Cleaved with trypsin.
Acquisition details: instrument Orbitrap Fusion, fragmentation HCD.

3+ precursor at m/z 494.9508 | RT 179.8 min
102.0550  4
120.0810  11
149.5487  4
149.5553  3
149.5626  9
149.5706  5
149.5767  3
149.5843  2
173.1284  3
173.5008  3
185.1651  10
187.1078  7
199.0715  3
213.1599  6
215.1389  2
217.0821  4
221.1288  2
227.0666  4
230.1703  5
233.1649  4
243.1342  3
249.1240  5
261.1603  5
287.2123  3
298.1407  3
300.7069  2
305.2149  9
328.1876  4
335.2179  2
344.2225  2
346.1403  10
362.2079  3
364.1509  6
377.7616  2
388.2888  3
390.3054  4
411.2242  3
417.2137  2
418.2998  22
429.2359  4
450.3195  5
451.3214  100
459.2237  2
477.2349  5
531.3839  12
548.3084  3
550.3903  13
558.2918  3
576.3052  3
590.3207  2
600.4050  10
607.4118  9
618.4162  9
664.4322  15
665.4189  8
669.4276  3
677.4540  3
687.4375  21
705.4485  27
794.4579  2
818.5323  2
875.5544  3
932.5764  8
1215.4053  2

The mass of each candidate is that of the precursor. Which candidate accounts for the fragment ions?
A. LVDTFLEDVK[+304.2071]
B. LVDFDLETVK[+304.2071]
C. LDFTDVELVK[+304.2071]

LVDTFLEDVK[+304.2071] (A).

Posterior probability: 99%
What each peak is:
102.0550 E immonium
120.0810 F immonium
185.1651 a2
213.1599 b2
305.2149 tag ion
328.1876 b3
346.1403 internal-DTF-18
362.2079 internal-TFL
364.1509 internal-DTF
411.2242 b4-18
429.2359 b4
451.3214 y1
477.2349 internal-DTFL
548.3084 a5
550.3903 y2
558.2918 b5-18
576.3052 b5
665.4189 y3
794.4579 y4